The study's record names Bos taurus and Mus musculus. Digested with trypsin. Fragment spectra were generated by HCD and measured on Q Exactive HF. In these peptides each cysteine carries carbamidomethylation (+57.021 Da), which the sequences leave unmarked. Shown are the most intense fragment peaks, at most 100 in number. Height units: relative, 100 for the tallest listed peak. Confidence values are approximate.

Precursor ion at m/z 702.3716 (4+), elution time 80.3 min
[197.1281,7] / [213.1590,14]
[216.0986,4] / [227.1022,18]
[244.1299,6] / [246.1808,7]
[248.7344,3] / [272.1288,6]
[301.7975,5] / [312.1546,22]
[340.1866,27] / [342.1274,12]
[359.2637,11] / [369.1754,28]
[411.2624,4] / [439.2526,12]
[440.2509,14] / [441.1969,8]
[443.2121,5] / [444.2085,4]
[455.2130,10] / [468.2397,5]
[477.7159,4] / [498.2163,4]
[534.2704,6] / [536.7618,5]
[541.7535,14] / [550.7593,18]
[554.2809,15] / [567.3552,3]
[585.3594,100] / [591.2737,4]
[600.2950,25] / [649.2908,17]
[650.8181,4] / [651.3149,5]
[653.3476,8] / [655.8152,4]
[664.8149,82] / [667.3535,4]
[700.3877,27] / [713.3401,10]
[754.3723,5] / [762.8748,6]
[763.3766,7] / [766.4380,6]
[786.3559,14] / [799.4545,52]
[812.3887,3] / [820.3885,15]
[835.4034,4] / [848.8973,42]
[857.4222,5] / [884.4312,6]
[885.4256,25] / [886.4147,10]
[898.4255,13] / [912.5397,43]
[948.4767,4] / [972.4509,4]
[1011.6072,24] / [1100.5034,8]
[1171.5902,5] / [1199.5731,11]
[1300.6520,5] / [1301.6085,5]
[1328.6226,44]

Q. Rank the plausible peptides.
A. RDYVDHVSQVEPVDGVVLVDPELVK (99%)

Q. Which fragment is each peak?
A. 197.13 is int. PV, 213.16 is int. VL, 216.10 is int. SQ, 227.10 is int. EP, 246.18 is y2, 312.15 is int. PVD, 340.19 is int. PEL, 342.13 is int. DPE, 359.26 is y3, 369.18 is int. PVDG, 439.25 is int. PELV, 441.20 is int. EPVD, 443.21 is b7^2, 444.21 is int. SQVE, 455.21 is int. DPEL, 534.27 is b4, 541.75 is b9-H2O^2, 550.76 is b9^2, 567.36 is y5-H2O, 585.36 is y5, 600.30 is b10^2, 649.29 is b5, 655.82 is b11-H2O^2, 664.81 is b11^2, 700.39 is y6, 713.34 is b12^2, 762.87 is b13^2, 763.38 is b13^2 isotope, 786.36 is b6, 799.45 is y7, 820.39 is b14^2, 848.90 is b15^2, 857.42 is a7, 885.43 is b7, 898.43 is b16^2, 912.54 is y8, 972.45 is b8, 1011.61 is y9, 1100.50 is b9, 1171.59 is a10, 1199.57 is b10, 1328.62 is b11

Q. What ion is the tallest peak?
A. At m/z 585.3594: y5, corresponding to the last 5 residues (PELVK), charge 1+.

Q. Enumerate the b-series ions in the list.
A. b4, b5, b6, b7, b8, b9, b10, b11, b12, b13, b14, b15 and b16.

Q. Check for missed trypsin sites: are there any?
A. 1, located after R1.

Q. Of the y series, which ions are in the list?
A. y2, y3, y5, y6, y7, y8 and y9.